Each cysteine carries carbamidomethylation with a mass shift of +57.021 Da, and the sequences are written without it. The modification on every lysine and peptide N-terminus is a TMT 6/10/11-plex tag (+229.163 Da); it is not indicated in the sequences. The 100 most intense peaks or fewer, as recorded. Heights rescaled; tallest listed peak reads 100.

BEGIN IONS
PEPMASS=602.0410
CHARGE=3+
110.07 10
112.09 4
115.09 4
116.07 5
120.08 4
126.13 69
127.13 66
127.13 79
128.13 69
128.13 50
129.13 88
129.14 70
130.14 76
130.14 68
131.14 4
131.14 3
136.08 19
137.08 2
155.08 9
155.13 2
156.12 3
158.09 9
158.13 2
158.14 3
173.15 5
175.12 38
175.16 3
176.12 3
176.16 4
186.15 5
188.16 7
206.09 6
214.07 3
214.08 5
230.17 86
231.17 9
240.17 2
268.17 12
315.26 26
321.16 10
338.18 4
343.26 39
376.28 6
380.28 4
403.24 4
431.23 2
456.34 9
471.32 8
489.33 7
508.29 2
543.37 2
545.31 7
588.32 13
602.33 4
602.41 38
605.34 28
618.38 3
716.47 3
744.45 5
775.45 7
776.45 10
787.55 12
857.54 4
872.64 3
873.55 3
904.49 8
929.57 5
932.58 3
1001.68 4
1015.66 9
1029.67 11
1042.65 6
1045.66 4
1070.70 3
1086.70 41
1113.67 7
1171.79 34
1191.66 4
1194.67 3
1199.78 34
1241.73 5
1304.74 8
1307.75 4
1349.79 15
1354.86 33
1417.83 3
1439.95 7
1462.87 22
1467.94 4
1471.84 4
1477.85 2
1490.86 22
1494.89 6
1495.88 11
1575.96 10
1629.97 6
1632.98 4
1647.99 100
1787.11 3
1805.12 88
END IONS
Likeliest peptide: IISKEGIPGLYR, 0.99
Modified residues: only the fixed ones | Calculated mass: 1803.1024 Da | Matched intensity: 65% | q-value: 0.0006 | Organism: Homo sapiens | Measured neutral mass: 1803.101 Da | Order taken from the database: G9-L10
Fragment matches:
175.12 → y1
338.18 → y2
508.29 → y4
605.34 → y5
775.45 → y7
904.49 → y8
343.26 → b1
456.34 → b2
543.37 → b3
1029.67 → b5
1086.70 → b6
1199.78 → b7
158.09 → y1-NH3
321.16 → y2-NH3
588.32 → y5-NH3
315.26 → a1
1001.68 → a5
1171.79 → a7
268.17 → int. GIP
431.23 → int. PGLY
112.09 → Imm-R-NH3
136.08 → Imm-Y
230.17 → whole tag
126.13 → reporter
127.13 → reporter
127.13 → reporter
128.13 → reporter
128.13 → reporter
129.13 → reporter
129.14 → reporter
130.14 → reporter
130.14 → reporter
131.14 → reporter
131.14 → reporter
137.08 → Imm-Y iso1
176.12 → y1 iso1
231.17 → whole tag iso1

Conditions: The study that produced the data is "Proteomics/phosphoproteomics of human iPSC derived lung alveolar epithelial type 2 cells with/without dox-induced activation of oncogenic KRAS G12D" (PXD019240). Sample from Homo sapiens. The sample: strain: iPSC line with NKX2-1 GFP and SFTPC tdTomato reporters; material: iPSC-derived alveolar epithelial type 2 cells; genotype: doxycycline-inducible KRAS G12D in AAVS1; extract: whole proteome; tmt mix: doxycycline vs vehicle. Digestion of the proteins employed trypsin. For these measurements the instrument was Q Exactive HF-X. Note that fragments of known charge are reported as if singly charged.